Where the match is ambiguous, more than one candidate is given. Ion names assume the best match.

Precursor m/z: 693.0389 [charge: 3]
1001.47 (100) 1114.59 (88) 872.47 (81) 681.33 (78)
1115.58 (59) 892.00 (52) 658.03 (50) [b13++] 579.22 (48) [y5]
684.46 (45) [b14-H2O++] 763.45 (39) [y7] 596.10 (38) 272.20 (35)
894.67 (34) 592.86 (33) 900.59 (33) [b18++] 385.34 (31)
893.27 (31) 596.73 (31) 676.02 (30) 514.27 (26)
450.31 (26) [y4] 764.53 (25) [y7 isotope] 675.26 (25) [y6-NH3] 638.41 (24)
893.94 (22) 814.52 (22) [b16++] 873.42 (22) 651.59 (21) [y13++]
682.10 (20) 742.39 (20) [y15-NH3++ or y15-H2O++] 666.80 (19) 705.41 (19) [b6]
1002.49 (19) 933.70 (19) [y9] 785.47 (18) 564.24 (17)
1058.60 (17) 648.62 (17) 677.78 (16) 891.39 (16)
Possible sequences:
- LFTNTQAPAISGIALETAMK	strong
Theoretical neutral mass: 2076.0925 Da; Precursor error: +1.1 ppm; Cleavages seen: 7 of 19; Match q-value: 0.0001; Observed mass: 2076.095 Da; Order not shown by the fragments: L1-Q6, P8-S11, G12-I13, A14-L15, T17-A18, M19-K20

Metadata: Organisms in this study: Bathymodiolus thermophilus and Bathymodiolus azoricus. Experimental condition: material: gill tissue. Proteolytic enzyme: trypsin. Expect fragment mass errors of up to 0.5 m/z.